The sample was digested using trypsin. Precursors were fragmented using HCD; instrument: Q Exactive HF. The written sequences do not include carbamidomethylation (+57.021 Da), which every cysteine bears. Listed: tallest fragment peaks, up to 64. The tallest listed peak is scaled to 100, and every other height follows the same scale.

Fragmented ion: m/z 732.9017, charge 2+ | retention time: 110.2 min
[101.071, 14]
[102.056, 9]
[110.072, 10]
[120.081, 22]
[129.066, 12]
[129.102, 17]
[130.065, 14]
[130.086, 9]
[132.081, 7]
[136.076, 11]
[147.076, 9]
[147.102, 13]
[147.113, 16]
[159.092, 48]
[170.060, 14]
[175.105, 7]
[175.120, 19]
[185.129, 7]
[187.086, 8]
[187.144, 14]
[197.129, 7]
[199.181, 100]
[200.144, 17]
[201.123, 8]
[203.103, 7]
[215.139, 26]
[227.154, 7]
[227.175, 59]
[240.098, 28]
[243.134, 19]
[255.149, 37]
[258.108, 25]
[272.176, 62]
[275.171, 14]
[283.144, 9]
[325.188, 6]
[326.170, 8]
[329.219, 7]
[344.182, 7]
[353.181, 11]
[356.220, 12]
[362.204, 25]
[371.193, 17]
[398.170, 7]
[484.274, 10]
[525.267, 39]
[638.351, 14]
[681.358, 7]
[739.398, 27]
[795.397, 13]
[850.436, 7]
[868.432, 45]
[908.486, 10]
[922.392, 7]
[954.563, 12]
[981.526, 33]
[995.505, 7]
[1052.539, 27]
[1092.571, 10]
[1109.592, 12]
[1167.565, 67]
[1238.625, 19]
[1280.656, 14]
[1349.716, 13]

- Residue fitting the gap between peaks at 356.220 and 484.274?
  The peaks are 128.054 apart, matching glutamine (Q) with residue mass 128.059.

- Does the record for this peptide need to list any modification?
  Modifications to report: none.

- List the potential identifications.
  LLEQIETIYSGAK
Est. probability: 99%

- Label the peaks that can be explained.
  101.071 is Imm-Q, 102.056 is Imm-E, 129.102 is y1-H2O, 130.086 is y1-NH3, 136.076 is Imm-Y, 147.113 is y1, 199.181 is a2, 201.123 is y2-NH3, 227.175 is b2, 275.171 is y3, 326.170 is int. IET-H2O, 344.182 is int. IET, 353.181 is int. LEQ-H2O, 356.220 is b3, 362.204 is y4, 371.193 is int. LEQ, 484.274 is b4, 525.267 is y5, 638.351 is y6, 739.398 is y7, 850.436 is y8-H2O, 981.526 is y9, 1109.592 is y10, 1238.625 is y11

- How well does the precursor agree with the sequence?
  Since the calculated m/z is 732.9009, the error works out to +1.2 ppm.

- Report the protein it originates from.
  Uncharacterized protein (CHLRE_12g509800v5, A8IKJ2), residues 98 to 110.

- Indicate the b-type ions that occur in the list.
  b2, b3 and b4.

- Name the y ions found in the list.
  y1, y3, y4, y5, y6, y7, y9, y10 and y11.